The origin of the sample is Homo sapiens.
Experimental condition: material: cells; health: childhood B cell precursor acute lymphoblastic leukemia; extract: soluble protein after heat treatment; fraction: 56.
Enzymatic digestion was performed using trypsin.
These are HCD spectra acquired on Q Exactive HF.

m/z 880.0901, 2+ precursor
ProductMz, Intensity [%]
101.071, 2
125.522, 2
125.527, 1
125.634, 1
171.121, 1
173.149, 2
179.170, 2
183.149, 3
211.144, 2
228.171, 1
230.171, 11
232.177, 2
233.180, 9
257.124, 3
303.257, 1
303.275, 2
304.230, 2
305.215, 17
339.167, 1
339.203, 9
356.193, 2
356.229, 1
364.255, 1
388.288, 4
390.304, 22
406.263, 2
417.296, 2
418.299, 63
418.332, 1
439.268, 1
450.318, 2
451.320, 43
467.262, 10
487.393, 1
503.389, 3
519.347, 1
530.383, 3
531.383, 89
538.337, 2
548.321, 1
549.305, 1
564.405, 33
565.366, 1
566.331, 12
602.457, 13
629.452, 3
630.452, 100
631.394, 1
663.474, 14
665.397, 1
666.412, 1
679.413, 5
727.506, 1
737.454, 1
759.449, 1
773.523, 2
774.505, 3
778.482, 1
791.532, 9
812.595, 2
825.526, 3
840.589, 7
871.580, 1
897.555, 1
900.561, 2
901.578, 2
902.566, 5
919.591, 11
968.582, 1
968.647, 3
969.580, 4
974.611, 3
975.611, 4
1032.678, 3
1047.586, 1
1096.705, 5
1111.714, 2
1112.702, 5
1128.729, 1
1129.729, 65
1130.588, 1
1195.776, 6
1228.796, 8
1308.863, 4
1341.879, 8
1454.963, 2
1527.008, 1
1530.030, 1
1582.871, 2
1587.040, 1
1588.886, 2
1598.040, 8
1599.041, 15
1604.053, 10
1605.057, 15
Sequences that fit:
  [TMTpro]-ILVPIQQVLK[TMTpro] [almost certain]
Modified residues: a TMTpro tag on the N-terminus and a TMTpro tag on K10
Calculated monoisotopic mass: 1758.1628 Da
Matched intensity: 79%
Bond coverage: 9 of 9
Protein match: Heat shock 70 kDa protein 13 (HSPA13, P48723)
Species: Homo sapiens
Stretches of unproven order: none
Labelled peaks: b3 (630.452) | b2 (531.383) | y7 (1129.729) | b1 (418.299) | y1 (451.320) | y2 (564.405) | a1 (390.304) | cleaved tag (305.215) | y3 (663.474) | a3 (602.457) | int. PIQQV (566.331) | y5 (919.591) | int. PIQQ (467.262) | y4 (791.532) | int. PIQ (339.203) | y8 (1228.796) | y9 (1341.879) | b5 (840.589) | b8 (1195.776) | b7 (1096.705) | y7-NH3 (1112.702) | y5-NH3 (902.566) | int. PIQQVL (679.413) | b9 (1308.863) | y4-NH3 (774.505) | a2 (503.389) | int. QQ (257.124) | y6 (1032.678) | int. PI-CO (183.149) | b6 (968.647) | int. QQV (356.193) | Imm-Q (101.071) | a5 (812.595) | y4-H2O (773.523) | int. PI (211.144) | precursor-NH3++ (871.580) | b4 (727.506) | y7++ (565.366)